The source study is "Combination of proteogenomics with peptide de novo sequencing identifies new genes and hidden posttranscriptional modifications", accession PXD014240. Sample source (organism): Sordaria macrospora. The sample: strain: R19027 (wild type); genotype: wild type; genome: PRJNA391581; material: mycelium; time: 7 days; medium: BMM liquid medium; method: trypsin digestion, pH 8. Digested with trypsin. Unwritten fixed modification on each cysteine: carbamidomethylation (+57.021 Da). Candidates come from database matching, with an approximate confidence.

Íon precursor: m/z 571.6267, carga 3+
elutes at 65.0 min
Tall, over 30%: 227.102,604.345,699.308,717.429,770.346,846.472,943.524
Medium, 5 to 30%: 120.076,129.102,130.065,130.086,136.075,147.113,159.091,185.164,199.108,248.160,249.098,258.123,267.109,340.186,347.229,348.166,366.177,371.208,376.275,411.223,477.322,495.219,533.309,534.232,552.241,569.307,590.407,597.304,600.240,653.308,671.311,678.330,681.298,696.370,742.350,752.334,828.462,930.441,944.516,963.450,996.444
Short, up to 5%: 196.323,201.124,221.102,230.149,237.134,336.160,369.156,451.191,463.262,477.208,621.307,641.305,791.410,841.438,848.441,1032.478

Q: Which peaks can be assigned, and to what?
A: {"y1-H2O": 129.102, "y1-NH3": 130.086, "y1": 147.113, "Imm-W": 159.091, "PE-CO internal": 199.108, "VT internal": 201.124, "PE internal": 227.102, "y2-H2O": 230.149, "HV internal": 237.134, "y2": 248.160, "b2-H2O": 249.098, "AW internal": 258.123, "b2": 267.109, "PEL internal": 340.186, "y3": 347.229, "b3-H2O": 348.166, "b3": 366.177, "LAW internal": 371.208, "APEL internal": 411.223, "y8-H2O++": 463.262, "b4-H2O": 477.208, "b4": 495.219, "y4": 533.309, "b5-H2O": 534.232, "b5": 552.241, "PELAW internal": 597.304, "y5": 604.345, "a6": 671.311, "b6-H2O": 681.298, "PELAWV internal": 696.370, "b6": 699.308, "y6": 717.429, "a7": 742.350, "b7-H2O": 752.334, "b7": 770.346, "y7-H2O": 828.462, "y7": 846.472, "y8": 943.524, "b9": 996.444}

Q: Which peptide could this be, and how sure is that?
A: EHVEGFAPELAWVTK (99%)

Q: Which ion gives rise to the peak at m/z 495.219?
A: m/z 495.219 corresponds to b4, i.e. the first 4 residues (EHVE), charge 1+.